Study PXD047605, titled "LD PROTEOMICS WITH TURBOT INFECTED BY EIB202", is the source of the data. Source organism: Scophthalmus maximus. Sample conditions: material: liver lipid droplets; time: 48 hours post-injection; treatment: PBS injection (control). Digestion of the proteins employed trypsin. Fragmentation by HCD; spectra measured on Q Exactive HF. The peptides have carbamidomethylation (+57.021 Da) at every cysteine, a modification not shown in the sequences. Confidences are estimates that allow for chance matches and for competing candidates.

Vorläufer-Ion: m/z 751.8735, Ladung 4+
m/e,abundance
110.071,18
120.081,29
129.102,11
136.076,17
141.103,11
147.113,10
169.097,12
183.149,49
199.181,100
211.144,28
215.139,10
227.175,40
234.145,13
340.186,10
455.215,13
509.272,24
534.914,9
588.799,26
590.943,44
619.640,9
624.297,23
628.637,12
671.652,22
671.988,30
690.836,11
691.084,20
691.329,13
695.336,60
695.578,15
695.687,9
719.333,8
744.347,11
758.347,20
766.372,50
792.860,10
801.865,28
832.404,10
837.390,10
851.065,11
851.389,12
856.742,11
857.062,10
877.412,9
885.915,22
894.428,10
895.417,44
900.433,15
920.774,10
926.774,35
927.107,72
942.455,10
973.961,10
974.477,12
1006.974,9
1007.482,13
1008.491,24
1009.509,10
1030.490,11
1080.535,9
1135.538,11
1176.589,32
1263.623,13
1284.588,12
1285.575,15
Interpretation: LLPLEDTYLFHDFHSPALEAADFQSK (near certain)
Mods: none; Formula: C140H202N32O42; Calculated mass: 3003.4654 Da; Mass error: -0.2 ppm; Share of listed intensity explained: 63%; Bonds covered: 15 of 25; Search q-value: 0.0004; Residues the ladder does not order: E5-Y8, F10-H14, P16-A17, F23-Q24
Ions assigned:
y1	147.113
y2	234.145
y4	509.272
y5	624.297
y6	695.336
y7	766.372
y8	895.417
y9	1008.491
y11	1176.589
y11 2+	588.799
y12	1263.623
y17 2+	973.961
y18 2+	1030.490
y22 2+	1284.588
y23 3+	894.428
y24 3+	926.774
b2	227.175
y1-H2O	129.102
y8-H2O	877.412
a2	199.181
PA-CO internal	141.103
PA internal	169.097
LP-CO internal	183.149
LP internal	211.144
PLE internal	340.186
PLED internal	455.215
imm(H)	110.071
imm(F)	120.081
imm(Y)	136.076
y24 3+ M+1	927.107